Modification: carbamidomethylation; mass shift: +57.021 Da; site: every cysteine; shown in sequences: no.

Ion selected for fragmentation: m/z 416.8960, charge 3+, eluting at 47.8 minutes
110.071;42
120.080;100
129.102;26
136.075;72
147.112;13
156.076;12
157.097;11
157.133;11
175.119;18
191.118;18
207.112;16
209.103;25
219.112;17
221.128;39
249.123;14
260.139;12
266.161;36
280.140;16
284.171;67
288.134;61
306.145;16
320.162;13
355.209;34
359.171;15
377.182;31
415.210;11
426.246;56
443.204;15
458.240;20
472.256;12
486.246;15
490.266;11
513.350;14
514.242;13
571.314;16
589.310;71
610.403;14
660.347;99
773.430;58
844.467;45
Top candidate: VGTFALAYAAHK (firm, 99%)
Mods: none
Formula: C59H89N15O15
Calculated monoisotopic mass: 1247.6663 Da
Bonds covered: 9 of 11
From protein: DUF1279 domain-containing protein (KIW84_074367, A0A9D4VSM0)
Location: 147-158
Organism: Pisum sativum
Measured neutral mass: 1247.666 Da
Order not shown by the fragments: V1-G2, T3-F4
Assignments:
110.07 → immonium H
120.08 → immonium F
129.10 → a2
136.08 → immonium Y
147.11 → y1
157.10 → b2
191.12 → internal FA-CO
209.10 → internal AH
219.11 → internal FA
221.13 → internal TF-CO
249.12 → internal TF
266.16 → y2-H2O
280.14 → internal AAH
284.17 → y2
288.13 → internal GTF-H2O
306.15 → internal GTF
320.16 → internal TFA
355.21 → y3
377.18 → internal GTFA
426.25 → y4
443.20 → internal YAAH
458.24 → b5-H2O
589.31 → y5
660.35 → y6
773.43 → y7
844.47 → y8

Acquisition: Sample source (organism): Lathyrus oleraceus. Sample details: material: chloroplast membrane fraction; extract: sucrose gradient membrane fraction, in-gel tryptic digest. The peptides come from proteins digested with trypsin. Source instrument: Orbitrap Eclipse.